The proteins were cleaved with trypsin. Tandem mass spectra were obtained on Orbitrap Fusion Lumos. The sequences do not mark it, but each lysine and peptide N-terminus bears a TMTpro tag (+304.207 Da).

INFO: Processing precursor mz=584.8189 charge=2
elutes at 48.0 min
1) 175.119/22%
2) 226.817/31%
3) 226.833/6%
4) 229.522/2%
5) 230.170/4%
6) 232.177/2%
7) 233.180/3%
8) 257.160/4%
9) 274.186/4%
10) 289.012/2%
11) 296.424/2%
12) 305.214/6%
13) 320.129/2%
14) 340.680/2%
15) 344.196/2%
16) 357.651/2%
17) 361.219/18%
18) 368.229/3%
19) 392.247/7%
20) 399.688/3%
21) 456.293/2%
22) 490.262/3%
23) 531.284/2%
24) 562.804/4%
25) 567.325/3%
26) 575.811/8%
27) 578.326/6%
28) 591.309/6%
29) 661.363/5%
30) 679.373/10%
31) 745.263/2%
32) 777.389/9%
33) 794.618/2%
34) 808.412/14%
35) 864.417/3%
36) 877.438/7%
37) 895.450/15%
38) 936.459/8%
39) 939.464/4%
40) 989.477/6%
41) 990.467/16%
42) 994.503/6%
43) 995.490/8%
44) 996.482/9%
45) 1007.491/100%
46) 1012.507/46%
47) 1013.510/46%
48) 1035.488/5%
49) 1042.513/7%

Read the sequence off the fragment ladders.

Precursor: m/z 584.8189; charge: 2+; neutral mass: 1167.623 Da.

y series, C-terminal end first, starting from the mass of water plus a proton (19.018):
y1 175.119: +156.101 = R
y2 274.186: +99.067 = V
y3 361.219: +87.033 = S
y4 490.262: +129.043 = E
y5 591.309: +101.047 = T
y6 777.389: +186.080 = W
The whole peptide (MH+) lies 391.24 above the last y ion, matching S with the terminal +304.21

b ions read from the N-terminal end; the starting point is a proton (1.007):
b1 392.247: +391.240 = S with the terminal +304.21
b2 578.326: +186.079 = W
b3 679.373: +101.047 = T
b4 808.412: +129.039 = E
b5 895.450: +87.038 = S
Remainder from the last b ion to MH+ minus water: 255.17 = a gap that may be R + V (this step gives no order)

Result: SWTESVR, 1167.621 Da (calculated).

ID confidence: almost certain, 99%
Peak assignments:
  175.119 y1
  257.160 y2-NH3
  274.186 y2
  305.214 cleaved tag
  344.196 y3-NH3
  361.219 y3
  392.247 b1
  490.262 y4
  575.811 prec-H2O++
  578.326 b2
  591.309 y5
  661.363 b3-H2O
  679.373 b3
  777.389 y6
  808.412 b4
  877.438 b5-H2O
  895.450 b5